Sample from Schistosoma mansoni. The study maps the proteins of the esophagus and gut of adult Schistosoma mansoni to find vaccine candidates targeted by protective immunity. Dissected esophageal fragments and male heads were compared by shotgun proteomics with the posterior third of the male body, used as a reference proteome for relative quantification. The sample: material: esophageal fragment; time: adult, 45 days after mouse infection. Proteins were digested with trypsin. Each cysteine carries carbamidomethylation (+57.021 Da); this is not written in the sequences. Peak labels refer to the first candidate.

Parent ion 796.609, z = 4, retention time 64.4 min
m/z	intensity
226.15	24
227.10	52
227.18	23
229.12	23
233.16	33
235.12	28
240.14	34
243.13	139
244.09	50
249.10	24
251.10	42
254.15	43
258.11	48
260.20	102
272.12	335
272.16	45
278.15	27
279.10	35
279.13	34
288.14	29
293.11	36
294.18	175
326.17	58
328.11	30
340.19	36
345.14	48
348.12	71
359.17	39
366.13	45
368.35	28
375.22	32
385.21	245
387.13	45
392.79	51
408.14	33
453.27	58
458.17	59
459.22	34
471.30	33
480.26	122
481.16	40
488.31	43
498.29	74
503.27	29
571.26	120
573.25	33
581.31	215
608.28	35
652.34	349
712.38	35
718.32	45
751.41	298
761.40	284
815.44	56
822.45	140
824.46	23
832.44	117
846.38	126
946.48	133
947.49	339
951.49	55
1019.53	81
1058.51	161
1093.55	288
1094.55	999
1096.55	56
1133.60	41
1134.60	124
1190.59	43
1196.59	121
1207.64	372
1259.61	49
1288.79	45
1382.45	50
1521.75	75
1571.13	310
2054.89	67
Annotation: 294.18 y2+ | 480.26 y3+ | 581.31 y4+ | 652.34 y5+ | 751.41 y6+ | 822.45 y7+ | 951.49 y8+ | 1196.59 y11+ | 1521.75 y14+ | 366.13 b3+ | 481.16 b4+ | 348.12 b3-H2O+ | 254.15 int VAT-H2O | 258.11 int GEA | 272.16 int VAT | 326.17 int PEV | 345.14 int TQD | 359.17 int ATW | 408.14 int DYE
Top hit: DSYDSTQDYELGCKPEVTSGEAVATWFK
Posterior probability: 90%
Modifications: only the fixed ones
Explained intensity: 26%
Backbone bonds with an ion: 11 of 27
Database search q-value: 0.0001
Measured neutral mass: 3182.407 Da
Probably co-isolated: AAELLFNAGSELDLK/2 at m/z 795.92, with 260.20 y2+ | 272.12 b3+ | 375.22 y3+ | 385.21 b4+ | 498.29 b5+ | 761.40 y7+ | 832.44 y8+ | 946.48 y9+ | 1093.55 y10+